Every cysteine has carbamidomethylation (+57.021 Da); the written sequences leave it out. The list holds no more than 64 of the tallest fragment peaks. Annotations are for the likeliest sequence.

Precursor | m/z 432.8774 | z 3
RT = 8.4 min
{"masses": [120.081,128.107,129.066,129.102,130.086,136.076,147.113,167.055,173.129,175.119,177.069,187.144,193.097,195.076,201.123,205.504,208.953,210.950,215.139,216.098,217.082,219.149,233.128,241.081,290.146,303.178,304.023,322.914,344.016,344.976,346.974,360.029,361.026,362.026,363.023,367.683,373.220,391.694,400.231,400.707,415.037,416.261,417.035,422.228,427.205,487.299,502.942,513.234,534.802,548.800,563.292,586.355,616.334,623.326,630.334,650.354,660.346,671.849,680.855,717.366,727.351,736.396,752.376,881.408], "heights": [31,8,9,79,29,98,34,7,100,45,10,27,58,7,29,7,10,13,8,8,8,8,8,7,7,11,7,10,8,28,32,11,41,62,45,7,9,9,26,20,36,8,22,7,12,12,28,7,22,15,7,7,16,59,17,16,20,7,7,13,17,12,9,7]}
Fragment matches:
- 173.129: a2
- 175.119: y1
- 201.123: b2
- 216.098: internal AGS
- 290.146: y2
- 367.683: y6-H2O++
- 427.205: y3
- 513.234: y9++
- 623.326: y5
- 881.408: y7
Peptide call: TVAGSEEPVHDR 0.99
Mods: none
Intensity explained: 20%
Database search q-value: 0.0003
From protein: Opalin (OPALIN, Q96PE5)
Position in protein: 107-118
Precursor neutral mass: 1295.610 Da
Order taken from the database: T1-V2, G4-S5, P8-V9
Probable second peptide in the scan: M(ox)GPYPQR (2+), giving y2 303.178, y3 400.231, y4 563.292, y5 660.346, y6 717.366

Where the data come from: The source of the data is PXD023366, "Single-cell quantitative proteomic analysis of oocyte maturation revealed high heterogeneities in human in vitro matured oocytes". The sample analysed here came from Homo sapiens. Conditions of this sample: material: oocyte (single cell); time: germinal vesicle stage; treatment: none (immature). Digestion of the proteins employed trypsin. Measured on Q Exactive HF (HCD).